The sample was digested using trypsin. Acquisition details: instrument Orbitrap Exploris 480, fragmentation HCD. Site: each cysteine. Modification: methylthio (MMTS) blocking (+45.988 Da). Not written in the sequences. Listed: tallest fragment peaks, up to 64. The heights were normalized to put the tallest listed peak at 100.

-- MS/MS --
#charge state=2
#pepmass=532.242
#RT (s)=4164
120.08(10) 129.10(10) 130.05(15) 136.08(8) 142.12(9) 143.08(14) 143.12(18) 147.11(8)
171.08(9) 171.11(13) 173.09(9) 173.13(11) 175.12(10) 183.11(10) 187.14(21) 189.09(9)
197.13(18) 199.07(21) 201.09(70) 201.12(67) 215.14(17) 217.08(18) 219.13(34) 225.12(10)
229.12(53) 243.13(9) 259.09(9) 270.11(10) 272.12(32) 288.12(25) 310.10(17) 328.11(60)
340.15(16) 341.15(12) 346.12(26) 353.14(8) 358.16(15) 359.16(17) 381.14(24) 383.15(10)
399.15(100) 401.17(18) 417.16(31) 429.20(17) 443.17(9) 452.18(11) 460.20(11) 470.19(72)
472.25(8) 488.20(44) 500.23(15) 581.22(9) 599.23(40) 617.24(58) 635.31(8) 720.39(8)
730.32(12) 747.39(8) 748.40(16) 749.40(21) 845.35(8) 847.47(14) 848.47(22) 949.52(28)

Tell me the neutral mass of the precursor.
Neutral mass = 2 × (m/z − 1.00728) = 1062.469 Da.

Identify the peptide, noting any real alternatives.
ESEAAEIDIS
How sure: 0.99

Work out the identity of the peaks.
b4-H2O at 399.15 | b5-H2O at 470.19 | int. EA at 201.09 | y2-H2O at 201.12 | b3-H2O at 328.11 | b6 at 617.24 | int. ID at 229.12 | b5 at 488.20 | b6-H2O at 599.23 | y2 at 219.13 | int. EAA at 272.12 | b4 at 417.16 | b3 at 346.12 | int. SEA at 288.12 | b2-H2O at 199.07 | b2 at 217.08 | int. EAAE at 401.17 | int. AEID at 429.20 | int. EI-CO at 215.14 | int. SEAA at 359.16 | int. EID-H2O at 340.15 | int. EID at 358.16 | int. AA at 143.08 | b7 at 730.32 | a5 at 460.20 | int. SEA-H2O at 270.11 | int. EI-H2O at 225.12 | int. EI at 243.13 | int. EA-CO at 173.09 | a2 at 189.09 | b8 at 845.35